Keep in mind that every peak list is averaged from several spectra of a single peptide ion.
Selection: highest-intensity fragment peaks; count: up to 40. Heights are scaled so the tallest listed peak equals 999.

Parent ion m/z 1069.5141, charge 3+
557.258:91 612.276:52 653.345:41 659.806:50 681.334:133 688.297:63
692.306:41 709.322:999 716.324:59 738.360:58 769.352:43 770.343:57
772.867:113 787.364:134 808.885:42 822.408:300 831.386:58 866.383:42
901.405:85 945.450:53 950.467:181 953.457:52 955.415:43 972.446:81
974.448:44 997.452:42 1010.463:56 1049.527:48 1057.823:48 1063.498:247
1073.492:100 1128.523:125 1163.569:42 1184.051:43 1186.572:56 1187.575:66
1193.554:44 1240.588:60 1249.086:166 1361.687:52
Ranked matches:
1. TVNNQMVNATLMN(deam)IADNPTNVQLPGMYNK (65%)
2. TVNNQMVNATLMNIADN(deam)PTNVQLPGMYNK (35%)
Source protein: Ribulose bisphosphate carboxylase/oxygenase activase, chloroplastic (RCA1, Q9ZT00); Position in protein: 240-268; Taxon: Zea mays
Assignments (first sequence):
557.258 → b5
612.276 → y5
653.345 → internal PTNVQL
681.334 → y12 2+
688.297 → b6
692.306 → y6-NH3
709.322 → y6
738.360 → y13 2+
769.352 → b7-H2O
770.343 → b7-NH3
787.364 → b7
822.408 → y7
831.386 → y15 2+
901.405 → b8
945.450 → y17 2+
950.467 → y8
955.415 → b9-NH3
972.446 → b9
1049.527 → y9
1063.498 → precursor-H2O 3+
1073.492 → b10
1163.569 → y10
1186.572 → b11
1187.575 → b11 isotope
1361.687 → y12

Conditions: Species sampled: Zea mays. Fragmentation was carried out by CID.